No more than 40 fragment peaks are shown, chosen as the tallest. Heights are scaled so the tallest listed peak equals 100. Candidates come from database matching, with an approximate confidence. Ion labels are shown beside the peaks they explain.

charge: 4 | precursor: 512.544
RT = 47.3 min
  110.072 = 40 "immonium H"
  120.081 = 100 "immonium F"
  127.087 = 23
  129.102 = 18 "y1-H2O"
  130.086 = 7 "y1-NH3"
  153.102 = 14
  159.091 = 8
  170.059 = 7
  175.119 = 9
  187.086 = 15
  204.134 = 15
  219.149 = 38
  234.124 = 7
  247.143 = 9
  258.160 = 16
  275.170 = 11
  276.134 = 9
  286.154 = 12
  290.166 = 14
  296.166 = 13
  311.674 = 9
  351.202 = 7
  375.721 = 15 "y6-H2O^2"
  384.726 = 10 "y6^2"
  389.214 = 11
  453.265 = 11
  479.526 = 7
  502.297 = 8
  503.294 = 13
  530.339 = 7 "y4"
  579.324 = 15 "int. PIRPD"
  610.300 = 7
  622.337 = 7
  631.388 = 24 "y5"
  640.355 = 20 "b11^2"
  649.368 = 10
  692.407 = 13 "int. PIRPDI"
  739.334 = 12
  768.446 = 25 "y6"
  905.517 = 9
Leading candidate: (cam)-APIRPDIVNFVHTNLRK
Probability: 0.35
Measured neutral mass: 2046.147 Da

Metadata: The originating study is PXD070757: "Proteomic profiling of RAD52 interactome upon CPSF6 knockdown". organism=Homo sapiens. Recorded for this sample: strain: HEK293T; material: cells; genotype: control shRNA; treatment: RAD52-FLAG bait; extract: anti-FLAG immunoprecipitation. The proteins underwent trypsin digestion. Measured on Q Exactive (HCD).